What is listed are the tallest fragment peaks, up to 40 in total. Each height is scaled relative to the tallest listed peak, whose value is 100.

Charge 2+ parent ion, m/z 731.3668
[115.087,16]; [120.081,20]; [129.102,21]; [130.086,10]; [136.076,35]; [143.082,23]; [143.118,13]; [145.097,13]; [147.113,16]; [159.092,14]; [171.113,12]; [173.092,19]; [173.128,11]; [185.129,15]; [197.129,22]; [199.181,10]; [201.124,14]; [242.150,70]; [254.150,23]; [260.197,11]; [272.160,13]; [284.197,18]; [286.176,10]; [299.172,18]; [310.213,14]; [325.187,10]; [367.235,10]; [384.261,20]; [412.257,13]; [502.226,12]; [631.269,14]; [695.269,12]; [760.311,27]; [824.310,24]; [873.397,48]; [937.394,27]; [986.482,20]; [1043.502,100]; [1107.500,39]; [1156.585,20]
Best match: AGLLGLLEEM[+15.9949]RDE
Conf.: 50%
Close rivals: AGLLGILEEM[+15.9949]RDE (prob. 50%)
The I/L forms fit the peaks equally well.
Peaks accounted for, taking the likeliest candidate: 242.150 = b3, 284.197 = internal-GLL, 384.261 = a5, 412.257 = b5, 502.226 = y4-CH4SO, 631.269 = y5-CH4SO, 695.269 = y5, 760.311 = y6-CH4SO, 824.310 = y6, 873.397 = y7-CH4SO, 937.394 = y7, 986.482 = y8-CH4SO, 1043.502 = y9-CH4SO, 1107.500 = y9, 1156.585 = y10-CH4SO

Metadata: Fecal samples from existing datasets; LC-MS/MS data-dependent label-free acquisition on Orbitrap instruments, no subcellular or offline peptide fractionation; preparation per original studies. Experimental condition: organism: human gut metagenome; material: feces; clinical group: healthy. The peptides result from digestion with trypsin. Measured on orbitrap (HCD).